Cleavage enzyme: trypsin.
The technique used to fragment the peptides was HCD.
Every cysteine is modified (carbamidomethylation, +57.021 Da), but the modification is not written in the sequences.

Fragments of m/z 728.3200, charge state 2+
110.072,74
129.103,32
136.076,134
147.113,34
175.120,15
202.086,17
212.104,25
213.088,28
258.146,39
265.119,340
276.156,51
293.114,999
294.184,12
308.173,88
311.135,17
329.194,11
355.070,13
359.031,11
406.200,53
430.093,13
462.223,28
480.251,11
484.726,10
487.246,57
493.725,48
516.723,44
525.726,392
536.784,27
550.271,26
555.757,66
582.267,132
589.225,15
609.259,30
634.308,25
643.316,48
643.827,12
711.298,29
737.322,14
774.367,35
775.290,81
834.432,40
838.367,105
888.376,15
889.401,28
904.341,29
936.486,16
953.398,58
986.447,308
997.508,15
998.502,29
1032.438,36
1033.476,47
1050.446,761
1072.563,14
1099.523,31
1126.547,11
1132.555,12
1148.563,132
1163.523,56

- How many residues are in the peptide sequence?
  The peptide is 12 residues long.

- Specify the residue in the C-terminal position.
  Lysine, written K.

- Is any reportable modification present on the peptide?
  Yes, it is modified: oxidation on M8.

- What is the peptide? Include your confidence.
  YEIPDTQM[+15.9949]ADEK (99%)

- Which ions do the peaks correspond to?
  {"293.114": "b2", "1050.446": "y9", "525.726": "y9 2+", "265.119": "a2", "986.447": "y9-CH4SO", "136.076": "imm. Y", "582.267": "y10 2+", "838.367": "y7", "953.398": "y8", "1163.523": "y10", "406.200": "b3", "276.156": "y2", "493.725": "y9-CH4SO 2+", "516.723": "y9-H2O 2+", "258.146": "y2-H2O", "1032.438": "y9-H2O", "774.367": "y7-CH4SO", "147.113": "y1", "129.103": "y1-H2O", "609.259": "y5", "213.088": "int PD", "462.223": "y4", "550.271": "y10-CH4SO 2+", "737.322": "y6"}

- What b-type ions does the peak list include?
  b2 and b3.